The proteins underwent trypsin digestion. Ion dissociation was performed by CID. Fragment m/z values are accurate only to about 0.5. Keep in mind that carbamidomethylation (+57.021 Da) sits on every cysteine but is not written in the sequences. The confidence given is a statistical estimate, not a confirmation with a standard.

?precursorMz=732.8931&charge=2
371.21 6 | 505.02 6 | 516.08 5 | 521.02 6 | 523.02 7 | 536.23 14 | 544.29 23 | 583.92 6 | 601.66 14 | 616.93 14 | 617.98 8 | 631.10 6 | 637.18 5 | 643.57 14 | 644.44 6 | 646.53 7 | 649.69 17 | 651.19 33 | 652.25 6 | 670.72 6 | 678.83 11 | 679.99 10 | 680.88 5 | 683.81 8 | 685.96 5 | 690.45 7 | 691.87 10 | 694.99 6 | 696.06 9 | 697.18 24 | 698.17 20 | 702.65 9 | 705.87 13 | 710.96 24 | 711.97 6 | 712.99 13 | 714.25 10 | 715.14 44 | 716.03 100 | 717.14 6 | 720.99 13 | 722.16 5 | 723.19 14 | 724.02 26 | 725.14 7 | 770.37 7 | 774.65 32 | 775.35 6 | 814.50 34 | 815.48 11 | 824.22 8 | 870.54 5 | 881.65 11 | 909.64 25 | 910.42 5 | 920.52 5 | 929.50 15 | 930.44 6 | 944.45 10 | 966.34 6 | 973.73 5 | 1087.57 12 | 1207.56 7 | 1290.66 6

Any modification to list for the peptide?
No modifications to list.

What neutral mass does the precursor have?
1463.772 Da, which is the difference m/z − 1.00728 multiplied by 2.

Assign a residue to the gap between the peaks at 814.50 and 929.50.
The interval measures 115.00 and matches aspartate (D), residue mass 115.03.

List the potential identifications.
TRYDDVNLVTIR - confident, 99%

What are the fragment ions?
y3-H2O (371.21) | b4 (536.23) | b5 (651.19) | b5 iso1 (652.25) | parent-H2O++ (724.02) | y7 (814.50) | y7 iso1 (815.48) | y8 (929.50) | y8 iso1 (930.44) | y10 (1207.56) | b11 (1290.66)

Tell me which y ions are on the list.
y7, y8 and y10.